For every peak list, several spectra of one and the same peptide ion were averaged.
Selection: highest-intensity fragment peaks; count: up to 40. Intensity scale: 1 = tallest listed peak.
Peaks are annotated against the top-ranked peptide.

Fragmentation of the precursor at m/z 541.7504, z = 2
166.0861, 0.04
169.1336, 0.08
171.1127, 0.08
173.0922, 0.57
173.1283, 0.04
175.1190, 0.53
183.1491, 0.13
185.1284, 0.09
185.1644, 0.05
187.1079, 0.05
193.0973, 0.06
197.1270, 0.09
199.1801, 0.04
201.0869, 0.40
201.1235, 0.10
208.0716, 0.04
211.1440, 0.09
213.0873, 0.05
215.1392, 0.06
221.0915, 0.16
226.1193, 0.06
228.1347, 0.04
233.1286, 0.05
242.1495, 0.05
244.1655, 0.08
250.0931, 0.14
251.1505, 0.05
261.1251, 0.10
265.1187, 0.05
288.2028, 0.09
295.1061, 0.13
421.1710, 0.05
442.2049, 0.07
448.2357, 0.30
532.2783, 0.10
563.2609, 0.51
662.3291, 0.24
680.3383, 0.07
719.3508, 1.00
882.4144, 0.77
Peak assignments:
ion	m/z
y1 +R	175.1190
y2 +L	288.2028
y3 +C[Carbamidomethyl]	448.2357
y4 +D	563.2609
y5 +V	662.3291
y6 +G	719.3508
y7 +Y	882.4144
b2 +AE	201.0869
b4 +YG	421.1710
a2	173.0922
int. YG-CO	193.0973
int. YG	221.0915
Putative IDs: {"AEYGVDC[Carbamidomethyl]LR": 0.99}
Modifications: carbamidomethylation on C7
Monoisotopic mass: 1081.4862 Da
Bonds covered: 7 of 8
Protein match: 4-hydroxy-3-methylbut-2-en-1-yl diphosphate synthase (flavodoxin) (ispG, P62620)
Protein's organism: Escherichia coli
Order taken from the database: A1-E2

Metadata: Biological source: Escherichia coli. Note that fragmentation was by HCD.